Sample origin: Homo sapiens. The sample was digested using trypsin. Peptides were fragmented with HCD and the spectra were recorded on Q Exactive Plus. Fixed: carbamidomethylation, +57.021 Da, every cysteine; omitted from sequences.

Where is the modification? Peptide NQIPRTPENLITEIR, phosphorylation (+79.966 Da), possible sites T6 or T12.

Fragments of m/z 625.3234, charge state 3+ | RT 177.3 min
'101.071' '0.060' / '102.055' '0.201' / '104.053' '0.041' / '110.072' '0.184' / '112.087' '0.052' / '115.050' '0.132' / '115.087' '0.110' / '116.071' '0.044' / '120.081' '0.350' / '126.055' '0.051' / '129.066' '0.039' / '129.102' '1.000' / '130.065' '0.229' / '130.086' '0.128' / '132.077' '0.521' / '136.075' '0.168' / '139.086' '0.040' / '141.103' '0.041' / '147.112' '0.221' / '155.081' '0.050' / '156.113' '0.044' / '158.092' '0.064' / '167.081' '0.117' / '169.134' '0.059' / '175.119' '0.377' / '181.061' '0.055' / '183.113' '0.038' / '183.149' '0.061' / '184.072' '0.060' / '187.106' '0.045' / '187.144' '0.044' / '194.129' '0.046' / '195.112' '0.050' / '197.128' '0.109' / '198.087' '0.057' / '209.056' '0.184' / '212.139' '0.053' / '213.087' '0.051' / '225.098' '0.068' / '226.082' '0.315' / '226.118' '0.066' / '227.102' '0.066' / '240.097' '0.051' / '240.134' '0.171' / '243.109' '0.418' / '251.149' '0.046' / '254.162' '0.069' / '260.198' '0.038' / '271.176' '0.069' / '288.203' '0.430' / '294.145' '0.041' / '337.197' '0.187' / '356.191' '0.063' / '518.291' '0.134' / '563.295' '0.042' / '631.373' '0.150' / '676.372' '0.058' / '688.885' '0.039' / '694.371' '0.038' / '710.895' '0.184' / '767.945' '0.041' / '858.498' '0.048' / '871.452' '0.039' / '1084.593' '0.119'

The residue carrying it is T6: NQIPRT(+79.97)PENLITEIR. When tested against y4 at 518.291, y5 at 631.373 and y9 at 1084.593, the placement at T6 holds and the placement at T12 does not.

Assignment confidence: 0.99
Explained peaks:
101.071,imm Q
102.055,imm E
112.087,imm R-NH3
158.092,y1-NH3
175.119,y1
225.098,b2-H2O
226.082,b2-NH3
243.109,b2
271.176,y2-NH3
288.203,y2
356.191,b3
518.291,y4
631.373,y5
710.895,y12-H3PO4++
858.498,y7
871.452,y14-H2O++
1084.593,y9